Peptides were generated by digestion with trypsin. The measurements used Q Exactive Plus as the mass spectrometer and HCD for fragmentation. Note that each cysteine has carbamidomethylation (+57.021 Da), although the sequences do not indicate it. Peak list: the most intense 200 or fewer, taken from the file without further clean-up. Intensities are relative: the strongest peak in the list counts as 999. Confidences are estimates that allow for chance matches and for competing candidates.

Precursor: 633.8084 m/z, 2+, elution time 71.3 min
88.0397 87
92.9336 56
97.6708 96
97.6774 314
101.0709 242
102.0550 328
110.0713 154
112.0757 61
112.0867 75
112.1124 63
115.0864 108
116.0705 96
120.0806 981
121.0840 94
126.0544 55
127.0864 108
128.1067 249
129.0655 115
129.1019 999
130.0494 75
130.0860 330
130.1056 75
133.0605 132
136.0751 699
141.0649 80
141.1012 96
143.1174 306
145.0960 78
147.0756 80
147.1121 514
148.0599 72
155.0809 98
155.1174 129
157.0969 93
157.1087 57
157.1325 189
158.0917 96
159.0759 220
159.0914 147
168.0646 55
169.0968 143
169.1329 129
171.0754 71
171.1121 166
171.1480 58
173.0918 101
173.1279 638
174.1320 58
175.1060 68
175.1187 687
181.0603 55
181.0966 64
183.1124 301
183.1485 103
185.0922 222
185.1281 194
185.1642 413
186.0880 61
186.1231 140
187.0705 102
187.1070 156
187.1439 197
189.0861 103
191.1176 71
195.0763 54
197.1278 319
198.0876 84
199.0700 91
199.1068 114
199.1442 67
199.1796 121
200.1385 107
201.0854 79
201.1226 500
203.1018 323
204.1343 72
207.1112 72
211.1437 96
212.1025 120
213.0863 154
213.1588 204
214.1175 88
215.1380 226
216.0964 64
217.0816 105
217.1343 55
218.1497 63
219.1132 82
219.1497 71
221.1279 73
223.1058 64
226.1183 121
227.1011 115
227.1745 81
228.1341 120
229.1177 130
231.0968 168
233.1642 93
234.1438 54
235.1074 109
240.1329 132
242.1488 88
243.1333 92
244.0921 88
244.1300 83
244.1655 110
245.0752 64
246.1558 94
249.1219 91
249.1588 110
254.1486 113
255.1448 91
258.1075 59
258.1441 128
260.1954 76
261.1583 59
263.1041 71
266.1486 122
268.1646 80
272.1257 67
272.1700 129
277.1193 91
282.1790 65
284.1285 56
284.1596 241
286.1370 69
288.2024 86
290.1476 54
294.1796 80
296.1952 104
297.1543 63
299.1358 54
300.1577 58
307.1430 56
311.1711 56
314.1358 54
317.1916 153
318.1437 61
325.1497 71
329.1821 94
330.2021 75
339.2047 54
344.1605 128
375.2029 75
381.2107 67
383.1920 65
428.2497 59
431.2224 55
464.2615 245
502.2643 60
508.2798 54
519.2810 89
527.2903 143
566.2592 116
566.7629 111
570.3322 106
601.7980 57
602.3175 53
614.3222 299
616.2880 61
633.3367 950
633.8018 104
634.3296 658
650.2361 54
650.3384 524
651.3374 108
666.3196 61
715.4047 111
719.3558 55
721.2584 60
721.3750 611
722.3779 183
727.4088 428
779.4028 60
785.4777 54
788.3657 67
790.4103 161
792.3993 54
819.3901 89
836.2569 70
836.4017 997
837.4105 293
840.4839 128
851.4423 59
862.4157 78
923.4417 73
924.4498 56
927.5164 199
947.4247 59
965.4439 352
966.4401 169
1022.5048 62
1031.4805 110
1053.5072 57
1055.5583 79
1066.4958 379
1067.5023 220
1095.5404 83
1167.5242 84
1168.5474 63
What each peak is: 175.1187 y1 | 246.1558 y2 | 317.1916 y3 | 464.2615 y4 | 650.3384 y5 | 721.3750 y6 | 836.4017 y7 | 965.4439 y8 | 1066.4958 y9 | 201.1226 b2 | 157.1087 y1-H2O | 158.0917 y1-NH3 | 947.4247 y8-H2O | 183.1124 b2-H2O | 284.1596 b3-H2O | 173.1279 a2 | 290.1476 int FAA | 88.0397 Imm-D | 102.0550 Imm-E | 112.0867 Imm-R-NH3 | 120.0806 Imm-F | 159.0914 Imm-W | 121.0840 Imm-F 13C | 174.1320 a2 13C | 651.3374 y5 13C | 722.3779 y6 13C | 837.4105 y7 13C | 966.4401 y8 13C | 1067.5023 y9 13C
Best hit: VTTEDAWFAAR (0.99)
Modifications: none | Molecular formula: C57H83N15O18 | Theoretical neutral mass: 1265.6041 Da | Precursor mass error: -1.4 ppm | Matched intensity: 29% | Backbone bonds with an ion: 9 of 10 | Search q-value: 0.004 | Order taken from the database: V1-T2